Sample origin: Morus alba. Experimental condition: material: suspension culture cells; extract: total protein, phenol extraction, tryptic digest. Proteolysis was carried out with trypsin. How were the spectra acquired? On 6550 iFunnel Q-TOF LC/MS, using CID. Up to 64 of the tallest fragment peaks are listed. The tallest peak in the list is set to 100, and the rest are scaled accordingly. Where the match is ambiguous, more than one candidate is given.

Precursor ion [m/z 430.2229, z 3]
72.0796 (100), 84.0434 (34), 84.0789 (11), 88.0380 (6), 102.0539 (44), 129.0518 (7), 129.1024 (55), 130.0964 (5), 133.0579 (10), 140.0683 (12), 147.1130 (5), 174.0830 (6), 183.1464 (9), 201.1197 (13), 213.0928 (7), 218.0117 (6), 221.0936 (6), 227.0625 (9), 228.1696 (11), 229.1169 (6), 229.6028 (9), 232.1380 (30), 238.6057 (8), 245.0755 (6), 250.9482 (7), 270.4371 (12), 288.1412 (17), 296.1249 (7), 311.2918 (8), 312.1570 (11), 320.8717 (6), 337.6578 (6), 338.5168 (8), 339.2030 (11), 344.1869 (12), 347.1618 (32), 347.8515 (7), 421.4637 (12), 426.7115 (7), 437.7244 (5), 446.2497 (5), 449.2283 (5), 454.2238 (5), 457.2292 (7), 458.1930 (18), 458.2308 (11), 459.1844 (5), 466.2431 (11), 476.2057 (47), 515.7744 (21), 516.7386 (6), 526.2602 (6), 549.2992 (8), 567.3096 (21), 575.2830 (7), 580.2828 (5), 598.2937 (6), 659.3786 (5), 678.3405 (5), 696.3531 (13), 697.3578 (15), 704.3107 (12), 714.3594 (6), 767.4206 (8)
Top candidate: EEVKVEVEDGR (confidence 90%)
Modified residues: none; Formula: C53H89N15O22; Monoisotopic mass: 1287.6307 Da; Precursor error: +12.6 ppm; Backbone bonds with an ion: 7 of 10
Marked peaks:
72.0796: imm. V
84.0434: imm. E-18
84.0789: imm. K-17
88.0380: imm. D
102.0539: a_1
174.0830: y_3^2
201.1197: int EV-28
227.0625: int ED-18
228.1696: int VK
229.1169: int EV
229.6028: y_4-18^2
232.1380: y_2
238.6057: y_4^2
245.0755: int ED
288.1412: y_5^2
344.1869: y_9^3
347.1618: y_3
457.2292: y_8-18^2
458.1930: y_4-18
459.1844: y_4-17
466.2431: y_8^2
476.2057: y_4
515.7744: y_9^2
567.3096: b_5-18
575.2830: y_5
696.3531: b_6-18
704.3107: y_6
714.3594: b_6